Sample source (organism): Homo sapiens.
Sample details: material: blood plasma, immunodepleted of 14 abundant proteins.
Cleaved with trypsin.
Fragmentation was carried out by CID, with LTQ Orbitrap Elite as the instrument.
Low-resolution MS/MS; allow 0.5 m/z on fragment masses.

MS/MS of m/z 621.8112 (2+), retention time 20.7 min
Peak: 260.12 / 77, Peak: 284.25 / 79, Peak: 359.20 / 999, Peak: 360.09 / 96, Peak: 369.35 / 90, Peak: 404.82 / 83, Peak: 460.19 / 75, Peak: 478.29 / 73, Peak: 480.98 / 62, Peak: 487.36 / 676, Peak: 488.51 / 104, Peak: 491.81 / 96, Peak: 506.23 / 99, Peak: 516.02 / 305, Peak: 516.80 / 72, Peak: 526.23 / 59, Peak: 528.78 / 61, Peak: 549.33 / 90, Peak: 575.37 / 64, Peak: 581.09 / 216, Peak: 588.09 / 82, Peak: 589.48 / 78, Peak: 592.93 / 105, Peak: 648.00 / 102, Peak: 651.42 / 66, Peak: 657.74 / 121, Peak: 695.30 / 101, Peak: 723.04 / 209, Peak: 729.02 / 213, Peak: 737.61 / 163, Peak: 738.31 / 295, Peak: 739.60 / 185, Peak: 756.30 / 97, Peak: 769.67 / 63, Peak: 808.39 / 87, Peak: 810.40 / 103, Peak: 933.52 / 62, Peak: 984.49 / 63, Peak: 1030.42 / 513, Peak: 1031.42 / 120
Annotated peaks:
b3	284.25
y3	359.20
y3 iso1	360.09
y6++	369.35
y7++	404.82
a5	478.29
y4	487.36
y4 iso1	488.51
b5	506.23
y9++	516.02
b6-H2O	575.37
b7-H2O	738.31
b7	756.30
y7	808.39
y9	1030.42
y9 iso1	1031.42
Top candidate: IVAC(triox)ASYKPSR - 0.90
Mods: trioxidation on C4; Chemical formula: C52H87N15O18S; Calculated mass: 1241.6074 Da; Error: +0.3 ppm; Bonds covered: 6 of 10; From protein: Complement C5 (C5, P01031); Taxon: Homo sapiens; Order not fixed by the main ion series: I1-V2, S6-Y7, P9-R11